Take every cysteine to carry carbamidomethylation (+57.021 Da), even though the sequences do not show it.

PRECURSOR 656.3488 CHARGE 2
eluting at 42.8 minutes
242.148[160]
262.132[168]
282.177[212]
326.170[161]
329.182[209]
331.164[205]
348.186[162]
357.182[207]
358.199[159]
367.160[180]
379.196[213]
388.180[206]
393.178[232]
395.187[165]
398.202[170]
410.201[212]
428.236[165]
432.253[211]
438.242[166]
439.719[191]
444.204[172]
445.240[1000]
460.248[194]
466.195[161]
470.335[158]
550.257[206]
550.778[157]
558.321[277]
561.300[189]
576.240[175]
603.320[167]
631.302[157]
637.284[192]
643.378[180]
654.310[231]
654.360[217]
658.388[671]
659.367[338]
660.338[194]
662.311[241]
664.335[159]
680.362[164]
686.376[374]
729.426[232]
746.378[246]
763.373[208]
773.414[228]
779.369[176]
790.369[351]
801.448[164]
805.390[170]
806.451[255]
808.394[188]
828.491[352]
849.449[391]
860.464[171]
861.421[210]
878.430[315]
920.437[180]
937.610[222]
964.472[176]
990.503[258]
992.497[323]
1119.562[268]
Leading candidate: TLFTYGALPSNK - 90%
Theoretical neutral mass: 1310.6871 Da; Precursor mass error: -3.1 ppm; Order taken from the database: T1-T4, G6-A7, S10-K12
Peak labels:
* 348.19 = y(3) +SNK
* 445.24 = y(4) +P
* 558.32 = y(5) +L
* 686.38 = y(7) +GA
* 849.45 = y(8) +Y
* 331.16 = y(3)-17

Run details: The analysed material came from Arabidopsis thaliana. Protein digestion was performed with trypsin. Measured on maXis.